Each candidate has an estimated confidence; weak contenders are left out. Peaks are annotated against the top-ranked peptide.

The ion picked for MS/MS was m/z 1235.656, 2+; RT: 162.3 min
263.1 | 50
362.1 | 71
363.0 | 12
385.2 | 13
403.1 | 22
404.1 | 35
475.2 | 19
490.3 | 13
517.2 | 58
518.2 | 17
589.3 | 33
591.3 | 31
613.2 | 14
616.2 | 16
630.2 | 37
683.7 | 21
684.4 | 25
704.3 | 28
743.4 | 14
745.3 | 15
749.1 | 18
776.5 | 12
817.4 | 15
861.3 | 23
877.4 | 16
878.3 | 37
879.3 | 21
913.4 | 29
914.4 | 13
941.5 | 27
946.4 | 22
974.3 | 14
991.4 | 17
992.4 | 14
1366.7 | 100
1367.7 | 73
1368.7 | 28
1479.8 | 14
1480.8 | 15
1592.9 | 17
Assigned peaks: y4 (490.3), y5 +T (591.3), y6 +L (704.3), y7 +L (817.4), y8 +E (946.4), y12 (1366.7), y12 2+ (683.7), y13 +L (1479.8), y14 +I (1592.9), y16 2+ +C(+57.02)E (941.5), b2 +DF (263.1), b3 +V (362.1), b4 +L (475.2), b5 +N (589.3), b6 +C(+57.02) (749.1), b7 +E (878.3), b8 +I (991.4), b7-NH3 (861.3), b8-NH3 (974.3), b3 13C (363.0), b7 13C (879.3), b8 13C (992.4), y12 13C (1367.7), y13 13C (1480.8)
Proposed peptide: DFVLNC(+57.02)EILPPLLELLTNSNR
Certainty: 99%
PTMs: carbamidomethylation on C6; Formula: C110H180N28O34S; Matched intensity: 66%; Bond coverage: 13 of 20; Stretches of unproven order: D1-F2, P10-L13, N18-R21

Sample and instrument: Proteolysis: trypsin. Fragmentation type: HCD. Fragment m/z values are accurate only to about 0.5.